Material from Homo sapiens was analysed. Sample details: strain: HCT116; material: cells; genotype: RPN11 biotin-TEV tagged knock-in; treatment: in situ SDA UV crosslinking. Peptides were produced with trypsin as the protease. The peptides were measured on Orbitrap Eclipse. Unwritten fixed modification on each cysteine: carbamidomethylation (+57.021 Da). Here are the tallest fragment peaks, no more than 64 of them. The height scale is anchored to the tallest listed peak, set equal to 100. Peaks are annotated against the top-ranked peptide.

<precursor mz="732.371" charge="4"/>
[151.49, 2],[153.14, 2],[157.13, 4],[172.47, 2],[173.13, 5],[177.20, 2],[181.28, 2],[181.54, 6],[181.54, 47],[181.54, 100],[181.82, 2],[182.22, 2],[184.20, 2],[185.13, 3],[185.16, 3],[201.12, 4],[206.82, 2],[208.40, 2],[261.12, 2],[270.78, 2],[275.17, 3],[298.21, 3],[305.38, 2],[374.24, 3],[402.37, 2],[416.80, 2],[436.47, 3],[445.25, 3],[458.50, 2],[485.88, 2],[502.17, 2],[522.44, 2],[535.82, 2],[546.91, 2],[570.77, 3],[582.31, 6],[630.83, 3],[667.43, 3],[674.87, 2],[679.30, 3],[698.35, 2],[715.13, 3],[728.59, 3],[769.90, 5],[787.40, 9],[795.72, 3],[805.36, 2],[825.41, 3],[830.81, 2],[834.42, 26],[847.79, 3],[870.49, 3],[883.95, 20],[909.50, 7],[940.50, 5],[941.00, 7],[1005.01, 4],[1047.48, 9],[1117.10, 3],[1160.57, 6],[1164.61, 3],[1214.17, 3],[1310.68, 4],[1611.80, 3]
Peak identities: 275.17 is y2; 374.24 is y3; 582.31 is y10²⁺; 1310.68 is y11; 769.90 is y13²⁺; 834.42 is y14²⁺; 883.95 is y15²⁺; 940.50 is y16²⁺; 1005.01 is y17²⁺; 185.13 is b2; 298.21 is b3; 445.25 is b4; 787.40 is b7; 1047.48 is b9; 1160.57 is b10; 825.41 is y14-H2O²⁺; 157.13 is a2; 941.00 is y16²⁺ isotope
Possible peptides:
1. LALM(ox)LNDMELVEDIFTSCKDVVVQK (98%)
PTMs: oxidation on M4 | Molecular formula: C127H212N30O42S3 | Calculated monoisotopic mass: 2925.4538 Da | Share of listed intensity explained: 32% | Backbone bonds with an ion: 13 of 24 | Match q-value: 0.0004 | Species: Homo sapiens | Order taken from the database: L1-A2, L5-D7, D13-I14, T16-V22, Q24-K25